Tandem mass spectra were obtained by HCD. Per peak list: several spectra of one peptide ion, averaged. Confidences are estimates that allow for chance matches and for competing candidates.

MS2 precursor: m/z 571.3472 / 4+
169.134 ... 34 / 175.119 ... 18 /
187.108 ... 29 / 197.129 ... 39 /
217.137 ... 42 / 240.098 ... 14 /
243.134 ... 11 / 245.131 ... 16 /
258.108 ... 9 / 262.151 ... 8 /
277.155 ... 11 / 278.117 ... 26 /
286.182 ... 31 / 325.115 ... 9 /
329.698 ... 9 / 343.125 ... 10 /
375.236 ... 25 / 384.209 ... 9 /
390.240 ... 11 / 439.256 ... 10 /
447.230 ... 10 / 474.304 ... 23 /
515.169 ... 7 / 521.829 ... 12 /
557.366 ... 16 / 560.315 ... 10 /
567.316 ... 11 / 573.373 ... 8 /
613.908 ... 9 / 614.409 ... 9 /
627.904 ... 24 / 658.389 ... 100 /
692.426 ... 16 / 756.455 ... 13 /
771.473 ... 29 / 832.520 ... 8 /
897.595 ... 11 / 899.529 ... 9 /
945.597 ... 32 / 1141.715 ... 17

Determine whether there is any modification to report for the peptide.
No, none.

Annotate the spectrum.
[(175.119, "y1 +R"), (262.151, "y2 +S"), (375.236, "y3 +L"), (474.304, "y4 +V"), (286.182, "y5^2 +P"), (658.389, "y6 +S"), (329.698, "y6^2"), (771.473, "y7 +I"), (899.529, "y8 +Q"), (245.131, "b2 +MI"), (614.409, "b5 +KKI"), (945.597, "b8 +FAL"), (521.829, "b9^2 +P"), (1141.715, "b10 +V"), (627.904, "b11^2 +I"), (692.426, "b12^2 +E"), (756.455, "b13^2 +Q"), (217.137, "a2"), (169.134, "PV-CO internal"), (197.129, "PV internal"), (240.098, "EQ-H2O internal"), (243.134, "IE internal"), (258.108, "EQ internal"), (439.256, "PVIE internal"), (567.316, "PVIEQ internal")]

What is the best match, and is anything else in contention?
MIKKIFALPVIEQISPVLSR
Assignment confidence: very strong, 99%